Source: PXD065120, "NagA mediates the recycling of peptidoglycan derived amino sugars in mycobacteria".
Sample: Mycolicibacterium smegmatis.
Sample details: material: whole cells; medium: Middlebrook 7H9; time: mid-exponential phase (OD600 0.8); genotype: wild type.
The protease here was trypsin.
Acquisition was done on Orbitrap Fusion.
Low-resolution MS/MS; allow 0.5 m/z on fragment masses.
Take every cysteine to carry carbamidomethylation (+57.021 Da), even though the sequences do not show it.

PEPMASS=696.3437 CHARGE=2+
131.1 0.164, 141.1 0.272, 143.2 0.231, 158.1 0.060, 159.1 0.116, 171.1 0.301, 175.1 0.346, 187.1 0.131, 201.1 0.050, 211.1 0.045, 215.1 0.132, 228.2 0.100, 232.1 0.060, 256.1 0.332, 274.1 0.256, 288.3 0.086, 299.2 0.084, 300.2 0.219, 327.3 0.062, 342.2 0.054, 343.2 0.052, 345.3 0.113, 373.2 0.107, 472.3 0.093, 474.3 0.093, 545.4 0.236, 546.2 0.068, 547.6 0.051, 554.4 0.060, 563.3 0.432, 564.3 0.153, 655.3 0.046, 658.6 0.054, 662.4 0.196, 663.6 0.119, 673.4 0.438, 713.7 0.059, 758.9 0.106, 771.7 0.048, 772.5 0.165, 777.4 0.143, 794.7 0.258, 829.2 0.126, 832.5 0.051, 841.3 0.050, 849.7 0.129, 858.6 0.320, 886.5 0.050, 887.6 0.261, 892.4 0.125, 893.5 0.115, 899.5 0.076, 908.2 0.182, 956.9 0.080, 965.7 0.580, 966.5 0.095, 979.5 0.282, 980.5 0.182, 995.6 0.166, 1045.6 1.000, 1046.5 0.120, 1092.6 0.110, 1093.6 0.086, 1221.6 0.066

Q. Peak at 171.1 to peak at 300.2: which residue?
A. The spacing of 129.1 matches glutamate (E), whose residue mass is 129.0.

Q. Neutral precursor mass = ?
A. In daltons, 1390.673, from (m/z − 1.00728) × 2.

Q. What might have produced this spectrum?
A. AVELSDDVPAYGR 0.99

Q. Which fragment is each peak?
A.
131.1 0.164 [unassigned], 141.1 0.272 [unassigned], 143.2 0.231 [a2+], 158.1 0.060 [y1-NH3+], 159.1 0.116 [unassigned], 171.1 0.301 [b2+], 175.1 0.346 [y1+], 187.1 0.131 [unassigned], 201.1 0.050 [unassigned], 211.1 0.045 [unassigned], 215.1 0.132 [y2-NH3+], 228.2 0.100 [unassigned], 232.1 0.060 [y2+], 256.1 0.332 [unassigned], 274.1 0.256 [unassigned], 288.3 0.086 [unassigned], 299.2 0.084 [unassigned], 300.2 0.219 [b3+], 327.3 0.062 [unassigned], 342.2 0.054 [unassigned], 343.2 0.052 [unassigned], 345.3 0.113 [unassigned], 373.2 0.107 [unassigned], 472.3 0.093 [a5+], 474.3 0.093 [unassigned], 545.4 0.236 [y5-H2O+], 546.2 0.068 [unassigned], 547.6 0.051 [unassigned], 554.4 0.060 [unassigned], 563.3 0.432 [y5+], 564.3 0.153 [y5+ isotope], 655.3 0.046 [unassigned], 658.6 0.054 [unassigned], 662.4 0.196 [y6+], 663.6 0.119 [unassigned], 673.4 0.438 [unassigned], 713.7 0.059 [unassigned], 758.9 0.106 [unassigned], 771.7 0.048 [unassigned], 772.5 0.165 [unassigned], 777.4 0.143 [y7+], 794.7 0.258 [unassigned], 829.2 0.126 [unassigned], 832.5 0.051 [unassigned], 841.3 0.050 [unassigned], 849.7 0.129 [unassigned], 858.6 0.320 [unassigned], 886.5 0.050 [unassigned], 887.6 0.261 [unassigned], 892.4 0.125 [y8+], 893.5 0.115 [unassigned], 899.5 0.076 [unassigned], 908.2 0.182 [unassigned], 956.9 0.080 [unassigned], 965.7 0.580 [unassigned], 966.5 0.095 [unassigned], 979.5 0.282 [y9+], 980.5 0.182 [y9+ isotope], 995.6 0.166 [unassigned], 1045.6 1.000 [unassigned], 1046.5 0.120 [unassigned], 1092.6 0.110 [y10+], 1093.6 0.086 [y10+ isotope], 1221.6 0.066 [y11+]